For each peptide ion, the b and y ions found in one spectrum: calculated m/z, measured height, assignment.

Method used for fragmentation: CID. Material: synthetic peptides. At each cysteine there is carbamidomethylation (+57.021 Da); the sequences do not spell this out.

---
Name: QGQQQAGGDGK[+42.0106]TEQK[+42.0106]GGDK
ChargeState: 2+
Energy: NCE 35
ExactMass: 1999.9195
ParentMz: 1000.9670
msms:
- [314.146, 2, "b3"]
- [319.161, 2, "y3"]
- [376.183, 22, "y4"]
- [442.204, 6, "b4"]
- [546.288, 31, "y5"]
- [570.263, 2, "b5"]
- [623.799, 4, "y11 2+"]
- [641.300, 9, "b6"]
- [664.297, 2, "b13 2+"]
- [674.347, 26, "y6"]
- [698.322, 4, "b7"]
- [716.339, 1, "y14 2+"]
- [755.343, 7, "b8"]
- [780.368, 13, "y15 2+"]
- [803.389, 23, "y7"]
- [844.398, 4, "y16 2+"]
- [870.370, 45, "b9"]
- [904.437, 56, "y8"]
- [927.391, 3, "b10"]
- [927.914, 6, "b18 2+"]
- [1074.543, 21, "y9"]
- [1097.497, 8, "b11"]
- [1131.564, 93, "y10"]
- [1198.545, 2, "b12"]
- [1246.591, 55, "y11"]
- [1303.612, 32, "y12"]
- [1327.587, 4, "b13"]
- [1360.634, 100, "y13"]
- [1431.671, 45, "y14"]
- [1455.646, 4, "b14"]
- [1559.730, 9, "y15"]
- [1625.751, 4, "b15"]
- [1687.788, 1, "y16"]

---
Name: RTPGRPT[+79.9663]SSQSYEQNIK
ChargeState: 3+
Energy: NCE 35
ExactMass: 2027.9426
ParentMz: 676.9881
msms:
- [206.619, 1, "b4 2+"]
- [251.653, 1, "y4 2+"]
- [258.156, 14, "b2"]
- [260.197, 3, "y2"]
- [284.669, 21, "b5 2+"]
- [316.174, 1, "y5 2+"]
- [333.196, 4, "b6 2+"]
- [355.209, 7, "b3"]
- [374.240, 7, "y3"]
- [397.706, 3, "y6 2+"]
- [412.230, 5, "b4"]
- [423.703, 12, "b7 2+"]
- [441.222, 4, "y7 2+"]
- [467.219, 13, "b8 2+"]
- [502.298, 23, "y4"]
- [505.251, 3, "y8 2+"]
- [510.735, 12, "b9 2+"]
- [568.331, 16, "b5"]
- [574.764, 12, "b10 2+"]
- [592.283, 10, "y10 2+"]
- [618.280, 5, "b11 2+"]
- [631.341, 19, "y5"]
- [665.384, 100, "b6"]
- [682.790, 2, "y11 2+"]
- [699.812, 9, "b12 2+"]
- [731.317, 4, "y12 2+"]
- [764.333, 28, "b13 2+"]
- [794.404, 15, "y6"]
- [809.367, 4, "y13 2+"]
- [828.362, 23, "b14 2+"]
- [837.878, 20, "y14 2+"]
- [846.398, 10, "b7"]
- [881.436, 15, "y7"]
- [885.384, 30, "b15 2+"]
- [886.404, 21, "y15 2+"]
- [933.430, 6, "b8"]
- [936.928, 10, "y16 2+"]
- [941.926, 22, "b16 2+"]
- [1009.495, 9, "y8"]
- [1020.462, 6, "b9"]
- [1096.527, 7, "y9"]
- [1148.521, 2, "b10"]
- [1183.559, 24, "y10"]
- [1364.573, 2, "y11"]
- [1461.626, 2, "y12"]

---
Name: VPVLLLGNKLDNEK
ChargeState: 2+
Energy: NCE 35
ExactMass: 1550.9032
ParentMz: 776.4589
msms:
- [276.155, 2, "y2"]
- [296.197, 4, "b3"]
- [390.198, 16, "y3"]
- [409.281, 11, "b4"]
- [505.225, 14, "y4"]
- [515.780, 4, "y9 2+"]
- [522.365, 18, "b5"]
- [524.350, 2, "b10 2+"]
- [572.322, 5, "y10 2+"]
- [618.309, 17, "y5"]
- [628.864, 20, "y11 2+"]
- [635.449, 22, "b6"]
- [638.885, 3, "b12 2+"]
- [678.398, 10, "y12 2+"]
- [692.471, 7, "b7"]
- [703.406, 4, "b13 2+"]
- [726.925, 62, "y13 2+"]
- [746.404, 12, "y6"]
- [806.513, 5, "b8"]
- [860.447, 15, "y7"]
- [917.469, 100, "y8"]
- [934.608, 8, "b9"]
- [1030.553, 64, "y9"]
- [1047.693, 16, "b10"]
- [1143.637, 34, "y10"]
- [1162.719, 28, "b11"]
- [1256.721, 13, "y11"]
- [1276.762, 9, "b12"]
- [1355.789, 7, "y12"]
- [1405.805, 12, "b13"]